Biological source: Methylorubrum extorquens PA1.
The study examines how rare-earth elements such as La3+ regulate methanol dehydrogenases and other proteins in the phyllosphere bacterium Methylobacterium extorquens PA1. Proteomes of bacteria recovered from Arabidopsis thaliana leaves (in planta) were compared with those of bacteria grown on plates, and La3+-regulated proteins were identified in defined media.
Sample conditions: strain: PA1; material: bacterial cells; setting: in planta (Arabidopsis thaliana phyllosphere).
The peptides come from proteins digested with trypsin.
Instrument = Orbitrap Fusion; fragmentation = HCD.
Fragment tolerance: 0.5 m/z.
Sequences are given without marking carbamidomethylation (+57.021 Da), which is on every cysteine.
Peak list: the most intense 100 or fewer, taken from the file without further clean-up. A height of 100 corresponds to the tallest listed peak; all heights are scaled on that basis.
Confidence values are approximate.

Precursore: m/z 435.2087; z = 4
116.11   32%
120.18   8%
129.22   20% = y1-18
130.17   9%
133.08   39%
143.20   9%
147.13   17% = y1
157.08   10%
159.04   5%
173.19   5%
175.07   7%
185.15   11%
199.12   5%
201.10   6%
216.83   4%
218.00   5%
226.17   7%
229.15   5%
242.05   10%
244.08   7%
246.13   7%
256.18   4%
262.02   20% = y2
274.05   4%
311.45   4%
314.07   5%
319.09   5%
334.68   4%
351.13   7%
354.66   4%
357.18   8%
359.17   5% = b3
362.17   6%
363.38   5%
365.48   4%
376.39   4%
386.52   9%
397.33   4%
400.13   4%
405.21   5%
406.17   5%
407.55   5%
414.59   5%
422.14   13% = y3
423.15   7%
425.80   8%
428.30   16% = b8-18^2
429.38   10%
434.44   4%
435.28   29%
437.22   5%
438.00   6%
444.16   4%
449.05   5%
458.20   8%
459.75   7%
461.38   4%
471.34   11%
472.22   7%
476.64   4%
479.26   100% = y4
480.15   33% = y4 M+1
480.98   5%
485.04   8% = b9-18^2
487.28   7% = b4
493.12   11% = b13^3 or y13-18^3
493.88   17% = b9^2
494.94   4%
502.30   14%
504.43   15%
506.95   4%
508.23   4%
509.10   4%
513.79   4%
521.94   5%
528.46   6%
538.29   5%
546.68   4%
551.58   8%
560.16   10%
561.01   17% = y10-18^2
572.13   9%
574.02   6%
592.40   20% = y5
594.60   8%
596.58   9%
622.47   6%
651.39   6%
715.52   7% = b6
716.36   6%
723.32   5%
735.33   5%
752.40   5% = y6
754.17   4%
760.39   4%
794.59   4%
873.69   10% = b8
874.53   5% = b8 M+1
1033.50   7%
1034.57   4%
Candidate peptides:
1. KDDKIDTGICIGCDK	almost certain
Formula: C70H120N20O27S2
Monoisotopic mass: 1736.8073 Da
Precursor mass error: -0.9 ppm
Share of listed intensity explained: 36%
Cleavages seen: 10 of 14
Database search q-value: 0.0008
Observed mass: 1736.806 Da